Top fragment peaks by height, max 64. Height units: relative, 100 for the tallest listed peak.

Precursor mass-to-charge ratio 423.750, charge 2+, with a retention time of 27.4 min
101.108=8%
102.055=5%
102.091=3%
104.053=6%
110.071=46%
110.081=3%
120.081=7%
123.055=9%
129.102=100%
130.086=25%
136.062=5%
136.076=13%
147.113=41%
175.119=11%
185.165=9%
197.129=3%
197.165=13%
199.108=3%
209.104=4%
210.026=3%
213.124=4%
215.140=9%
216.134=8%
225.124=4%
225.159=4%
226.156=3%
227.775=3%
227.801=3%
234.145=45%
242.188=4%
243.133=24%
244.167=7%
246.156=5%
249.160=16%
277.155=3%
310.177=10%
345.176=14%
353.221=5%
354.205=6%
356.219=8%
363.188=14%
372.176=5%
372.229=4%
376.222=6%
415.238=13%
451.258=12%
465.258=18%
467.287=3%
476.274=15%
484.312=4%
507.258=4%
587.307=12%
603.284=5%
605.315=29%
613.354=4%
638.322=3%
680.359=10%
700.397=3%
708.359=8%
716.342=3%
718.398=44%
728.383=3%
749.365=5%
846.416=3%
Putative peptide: KLELESK [0.99]
Chemical formula: C37H67N9O13
Theoretical neutral mass: 845.4858 Da
Bonds covered: 6 of 6
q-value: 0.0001
Measured neutral mass: 845.485 Da
Annotation: [(129.102, "y1-H2O"), (234.145, "y2"), (718.398, "y6"), (147.113, "y1"), (605.315, "y5"), (130.086, "y1-NH3"), (243.133, "int LE"), (476.274, "y4"), (345.176, "y3-H2O"), (363.188, "y3"), (415.238, "p-NH3²⁺"), (587.307, "y5-H2O"), (215.140, "int LE-CO"), (101.108, "a1"), (216.134, "y2-H2O"), (356.219, "int LEL"), (354.205, "b3-NH3"), (102.055, "imm. E"), (372.176, "int ELE"), (353.221, "b3-H2O"), (225.124, "int LE-H2O"), (242.188, "b2"), (613.354, "b5"), (484.312, "b4"), (225.159, "b2-NH3"), (700.397, "b6"), (467.287, "b4-NH3")]

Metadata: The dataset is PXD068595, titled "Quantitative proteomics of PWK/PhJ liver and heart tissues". This one is from Mus musculus. Conditions of this sample: strain: PWK/PhJ; material: heart. Protein digestion was performed with trypsin. The spectra come from Orbitrap Exploris 480, and fragmentation was by HCD.